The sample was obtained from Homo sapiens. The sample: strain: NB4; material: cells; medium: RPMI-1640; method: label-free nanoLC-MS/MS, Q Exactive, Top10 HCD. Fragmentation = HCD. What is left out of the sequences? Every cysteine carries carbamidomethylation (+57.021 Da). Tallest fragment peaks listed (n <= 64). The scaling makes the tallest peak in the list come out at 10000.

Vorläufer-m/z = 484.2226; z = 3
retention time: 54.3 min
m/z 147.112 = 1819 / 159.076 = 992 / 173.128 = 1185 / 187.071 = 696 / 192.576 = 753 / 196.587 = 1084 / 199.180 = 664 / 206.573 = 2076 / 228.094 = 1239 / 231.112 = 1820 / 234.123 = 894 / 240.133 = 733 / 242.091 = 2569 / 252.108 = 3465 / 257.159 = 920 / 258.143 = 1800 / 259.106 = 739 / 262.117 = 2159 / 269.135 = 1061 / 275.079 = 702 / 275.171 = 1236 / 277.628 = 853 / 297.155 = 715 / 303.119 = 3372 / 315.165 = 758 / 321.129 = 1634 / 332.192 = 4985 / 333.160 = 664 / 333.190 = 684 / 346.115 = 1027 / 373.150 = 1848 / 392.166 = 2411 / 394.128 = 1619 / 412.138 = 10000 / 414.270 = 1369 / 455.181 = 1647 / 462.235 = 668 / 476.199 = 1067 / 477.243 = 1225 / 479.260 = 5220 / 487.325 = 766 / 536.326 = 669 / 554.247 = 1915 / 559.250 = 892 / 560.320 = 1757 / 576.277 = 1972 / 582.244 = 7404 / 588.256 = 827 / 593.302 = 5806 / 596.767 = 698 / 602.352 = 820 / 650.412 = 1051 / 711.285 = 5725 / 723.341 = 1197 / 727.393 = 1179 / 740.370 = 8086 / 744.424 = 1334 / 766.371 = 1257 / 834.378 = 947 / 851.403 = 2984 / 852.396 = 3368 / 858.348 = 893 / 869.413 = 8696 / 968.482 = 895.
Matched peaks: 147.112 = y1 +K | 275.171 = y2 +Q | 332.192 = y3 +G | 479.260 = y4 +F | 240.133 = y4²⁺ | 593.302 = y5 +N | 297.155 = y5²⁺ | 740.370 = y6 +F | 869.413 = y7 +E | 968.482 = y8 +V | 252.108 = b2 +HN | 412.138 = b3 +C | 206.573 = b3²⁺ | 242.091 = b4²⁺ +A | 582.244 = b5 +V | 711.285 = b6 +E | 858.348 = b7 +F | 257.159 = y2-H2O | 258.143 = y2-NH3 | 315.165 = y3-NH3 | 462.235 = y4-NH3 | 576.277 = y5-NH3 | 723.341 = y6-NH3 | 851.403 = y7-H2O | 394.128 = b3-H2O | 554.247 = a5 | 234.123 = internal FN-CO | 262.117 = internal FN | 275.079 = internal NC | 346.115 = internal NCA
Possible identities:
#1 HNCAVEFNFGQK 99%
Modified residues: only the fixed ones
Calculated monoisotopic mass: 1449.6459 Da
Precursor mass error: +0.0 ppm
Share of listed intensity explained: 68%
Protein: Heterogeneous nuclear ribonucleoprotein U (HNRNPU, Q00839)
Residues: 451-462
Species: Homo sapiens
Neutral mass: 1449.646 Da
Order not shown by the fragments: H1-N2